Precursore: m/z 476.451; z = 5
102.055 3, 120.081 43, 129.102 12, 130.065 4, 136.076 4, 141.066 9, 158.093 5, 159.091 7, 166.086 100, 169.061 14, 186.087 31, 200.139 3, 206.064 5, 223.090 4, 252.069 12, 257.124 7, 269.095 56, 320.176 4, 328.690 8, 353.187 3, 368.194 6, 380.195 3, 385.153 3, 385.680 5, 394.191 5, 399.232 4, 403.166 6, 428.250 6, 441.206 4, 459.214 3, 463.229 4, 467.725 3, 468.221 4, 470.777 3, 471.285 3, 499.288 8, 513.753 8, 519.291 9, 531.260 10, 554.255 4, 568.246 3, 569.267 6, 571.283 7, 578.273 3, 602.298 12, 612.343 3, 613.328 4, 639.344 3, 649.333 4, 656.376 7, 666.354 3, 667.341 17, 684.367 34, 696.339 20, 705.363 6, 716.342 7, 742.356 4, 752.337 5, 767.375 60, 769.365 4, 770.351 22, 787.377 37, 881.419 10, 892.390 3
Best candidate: TGKPVEKLSPWETGYWSEKR (high, 90%)
Theoretical neutral mass: 2377.2066 Da
Bonds covered: 7 of 19
Organism: Akkermansia muciniphila
Neutral mass: 2377.219 Da
Order taken from the database: T1-E6, K7-S9, P10-W11, G14-Y15, S17-R20
Labelled peaks:
102.055 3 [immonium E], 120.081 43 [unknown], 129.102 12 [unknown], 130.065 4 [unknown], 136.076 4 [immonium Y], 141.066 9 [b2-H2O], 158.093 5 [y1-NH3], 159.091 7 [immonium W], 166.086 100 [unknown], 169.061 14 [unknown], 186.087 31 [unknown], 200.139 3 [unknown], 206.064 5 [unknown], 223.090 4 [unknown], 252.069 12 [unknown], 257.124 7 [unknown], 269.095 56 [unknown], 320.176 4 [unknown], 328.690 8 [unknown], 353.187 3 [y5++], 368.194 6 [unknown], 380.195 3 [unknown], 385.153 3 [unknown], 385.680 5 [unknown], 394.191 5 [unknown], 399.232 4 [unknown], 403.166 6 [unknown], 428.250 6 [unknown], 441.206 4 [unknown], 459.214 3 [unknown], 463.229 4 [y7++], 467.725 3 [unknown], 468.221 4 [unknown], 470.777 3 [b9++], 471.285 3 [unknown], 499.288 8 [unknown], 513.753 8 [y8++], 519.291 9 [y4], 531.260 10 [unknown], 554.255 4 [unknown], 568.246 3 [unknown], 569.267 6 [y9-H2O++], 571.283 7 [unknown], 578.273 3 [y9++], 602.298 12 [unknown], 612.343 3 [b6], 613.328 4 [unknown], 639.344 3 [unknown], 649.333 4 [unknown], 656.376 7 [unknown], 666.354 3 [unknown], 667.341 17 [unknown], 684.367 34 [unknown], 696.339 20 [unknown], 705.363 6 [y5], 716.342 7 [unknown], 742.356 4 [unknown], 752.337 5 [unknown], 767.375 60 [unknown], 769.365 4 [unknown], 770.351 22 [unknown], 787.377 37 [unknown], 881.419 10 [unknown], 892.390 3 [unknown]
Probably mixed in: ANAKEGLCF [z=2] - y1 166.086, b2 186.087, b3 257.124, y2 269.095, y5 568.246, b6 571.283, b7 684.367, y6 696.339, y7 767.375, b8 787.377, y8 881.419

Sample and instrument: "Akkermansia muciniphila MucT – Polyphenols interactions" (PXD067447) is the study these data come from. The sample material stems from Akkermansia muciniphila ATCC BAA-835. Conditions of this sample: strain: MucT (ATCC BAA-835); material: cells; medium: basal medium; treatment: vehicle control; time: 21 h. The protein sample was treated with trypsin for digestion. Setup: Orbitrap Exploris 480, HCD.